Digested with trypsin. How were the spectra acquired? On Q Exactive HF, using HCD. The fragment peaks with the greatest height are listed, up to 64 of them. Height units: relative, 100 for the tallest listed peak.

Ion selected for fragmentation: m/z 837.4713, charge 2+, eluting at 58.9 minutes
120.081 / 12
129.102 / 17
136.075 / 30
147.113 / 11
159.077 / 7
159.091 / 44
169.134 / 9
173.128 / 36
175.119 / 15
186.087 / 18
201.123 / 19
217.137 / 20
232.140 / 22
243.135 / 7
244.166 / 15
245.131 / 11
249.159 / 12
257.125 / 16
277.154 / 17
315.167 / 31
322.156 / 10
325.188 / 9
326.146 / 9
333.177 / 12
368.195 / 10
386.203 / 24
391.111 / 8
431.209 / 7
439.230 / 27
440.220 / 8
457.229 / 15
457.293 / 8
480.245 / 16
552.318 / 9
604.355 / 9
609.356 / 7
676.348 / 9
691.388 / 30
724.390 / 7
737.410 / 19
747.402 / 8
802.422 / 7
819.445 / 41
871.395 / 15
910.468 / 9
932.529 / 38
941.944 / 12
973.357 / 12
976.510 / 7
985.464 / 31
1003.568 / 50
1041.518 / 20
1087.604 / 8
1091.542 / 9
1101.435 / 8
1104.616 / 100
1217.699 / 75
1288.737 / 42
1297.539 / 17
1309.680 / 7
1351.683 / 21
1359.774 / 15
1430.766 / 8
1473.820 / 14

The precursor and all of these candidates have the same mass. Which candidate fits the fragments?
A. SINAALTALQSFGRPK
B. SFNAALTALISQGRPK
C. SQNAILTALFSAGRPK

Final answer: A, SINAALTALQSFGRPK.

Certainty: high
Peak annotations: imm F (120.081); y1-H2O (129.102); y1 (147.113); a2 (173.128); internal NA (186.087); b2 (201.123); y2 (244.166); internal NAA (257.125); b3 (315.167); b4-H2O (368.195); b4 (386.203); b5-H2O (439.230); y4 (457.293); b6-H2O (552.318); y5 (604.355); y11^2+ (609.356); y6 (691.388); b8-H2O (724.390); y14^2+ (737.410); y7-NH3 (802.422); y7 (819.445); y8 (932.529); y9 (1003.568); y10 (1104.616); y11 (1217.699); y12 (1288.737); y13 (1359.774); b14 (1430.766); y14 (1473.820)